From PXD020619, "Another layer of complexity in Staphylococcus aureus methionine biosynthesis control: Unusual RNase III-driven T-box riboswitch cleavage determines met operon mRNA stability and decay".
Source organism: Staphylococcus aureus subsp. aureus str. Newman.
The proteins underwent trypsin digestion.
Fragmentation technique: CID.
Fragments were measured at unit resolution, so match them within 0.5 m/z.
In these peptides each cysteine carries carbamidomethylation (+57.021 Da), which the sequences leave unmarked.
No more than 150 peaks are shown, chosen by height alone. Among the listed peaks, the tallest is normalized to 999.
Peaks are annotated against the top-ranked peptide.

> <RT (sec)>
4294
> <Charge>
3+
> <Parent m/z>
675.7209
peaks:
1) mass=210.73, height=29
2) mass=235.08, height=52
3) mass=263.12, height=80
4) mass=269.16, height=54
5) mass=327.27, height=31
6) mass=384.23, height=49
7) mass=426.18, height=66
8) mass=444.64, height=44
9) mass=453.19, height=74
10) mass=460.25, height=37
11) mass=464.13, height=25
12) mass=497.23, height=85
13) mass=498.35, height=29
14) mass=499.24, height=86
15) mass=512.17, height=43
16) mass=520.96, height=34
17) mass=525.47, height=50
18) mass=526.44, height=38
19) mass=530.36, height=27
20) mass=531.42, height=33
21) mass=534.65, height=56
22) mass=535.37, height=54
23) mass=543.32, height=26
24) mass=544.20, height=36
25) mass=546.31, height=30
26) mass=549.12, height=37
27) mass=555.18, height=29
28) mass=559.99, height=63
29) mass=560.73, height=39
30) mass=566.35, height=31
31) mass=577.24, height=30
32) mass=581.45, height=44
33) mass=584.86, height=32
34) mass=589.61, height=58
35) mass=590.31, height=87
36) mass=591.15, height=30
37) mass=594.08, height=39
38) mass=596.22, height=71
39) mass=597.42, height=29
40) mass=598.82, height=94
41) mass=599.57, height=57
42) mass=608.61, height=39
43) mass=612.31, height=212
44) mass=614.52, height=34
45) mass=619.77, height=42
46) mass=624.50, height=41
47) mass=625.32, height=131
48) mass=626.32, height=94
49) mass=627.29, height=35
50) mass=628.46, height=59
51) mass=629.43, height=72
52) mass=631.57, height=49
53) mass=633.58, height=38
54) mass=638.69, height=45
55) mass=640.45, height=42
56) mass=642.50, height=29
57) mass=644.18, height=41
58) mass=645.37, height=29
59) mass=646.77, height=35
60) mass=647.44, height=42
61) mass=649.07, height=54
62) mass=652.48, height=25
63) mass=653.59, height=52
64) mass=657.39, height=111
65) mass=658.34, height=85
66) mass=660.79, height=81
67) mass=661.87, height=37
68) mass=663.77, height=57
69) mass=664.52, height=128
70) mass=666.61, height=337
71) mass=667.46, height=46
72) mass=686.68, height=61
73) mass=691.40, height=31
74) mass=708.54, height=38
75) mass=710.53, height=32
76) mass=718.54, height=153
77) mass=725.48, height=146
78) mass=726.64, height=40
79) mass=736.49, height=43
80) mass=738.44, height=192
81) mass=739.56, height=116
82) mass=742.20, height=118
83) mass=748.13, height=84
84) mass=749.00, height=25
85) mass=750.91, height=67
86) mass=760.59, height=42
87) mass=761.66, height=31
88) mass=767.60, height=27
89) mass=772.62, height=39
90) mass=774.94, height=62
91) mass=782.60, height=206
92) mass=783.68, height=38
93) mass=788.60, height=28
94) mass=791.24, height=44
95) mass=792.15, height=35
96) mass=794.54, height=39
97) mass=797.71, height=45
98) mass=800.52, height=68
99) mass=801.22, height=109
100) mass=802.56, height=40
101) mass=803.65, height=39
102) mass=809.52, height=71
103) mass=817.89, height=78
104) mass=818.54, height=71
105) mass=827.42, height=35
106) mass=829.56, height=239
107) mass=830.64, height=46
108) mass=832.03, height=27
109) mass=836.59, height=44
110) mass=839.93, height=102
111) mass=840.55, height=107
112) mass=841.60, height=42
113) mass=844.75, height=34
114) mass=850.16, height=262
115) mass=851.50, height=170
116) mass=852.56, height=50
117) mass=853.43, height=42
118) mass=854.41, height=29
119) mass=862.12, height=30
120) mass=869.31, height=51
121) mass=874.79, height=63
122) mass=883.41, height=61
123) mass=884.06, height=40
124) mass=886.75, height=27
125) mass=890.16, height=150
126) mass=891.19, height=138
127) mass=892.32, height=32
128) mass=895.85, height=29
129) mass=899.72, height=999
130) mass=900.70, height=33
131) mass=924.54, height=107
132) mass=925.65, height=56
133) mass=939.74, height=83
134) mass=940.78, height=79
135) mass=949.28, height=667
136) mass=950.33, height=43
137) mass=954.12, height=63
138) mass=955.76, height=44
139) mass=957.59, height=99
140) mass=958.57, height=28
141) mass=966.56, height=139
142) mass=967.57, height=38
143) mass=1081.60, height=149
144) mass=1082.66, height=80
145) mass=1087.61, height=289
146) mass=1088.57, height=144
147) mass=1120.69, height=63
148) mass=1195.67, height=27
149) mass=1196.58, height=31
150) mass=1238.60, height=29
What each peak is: 460.25: y4+; 531.42: y5+ +A; 829.56: y8+ +GQL; 957.59: y9+ +Q; 1120.69: y10+ +Y; 850.16: y15++; 899.72: y16++ +V; 949.28: y17++ +V; 327.27: b3+ +KVV; 525.47: b5+ +VV; 1196.58: b10+; 598.82: b10++; 748.13: b13++ +GQL; 499.24: b13+++; 830.64: y8+ M+1; 958.57: y9+ M+1
ID: KVVVVEHNYQGQLASIIK [99%]
Modifications: none
Precursor mass error: -0.5 ppm
Source protein: Pyruvate flavodoxin ferredoxin oxidoreductase, alpha subunit (porA, A0A0H3K8F3)
Taxon: Staphylococcus aureus
Neutral mass: 2024.141 Da
Residues the ladder does not order: E6-N8, G11-L13, S15-K18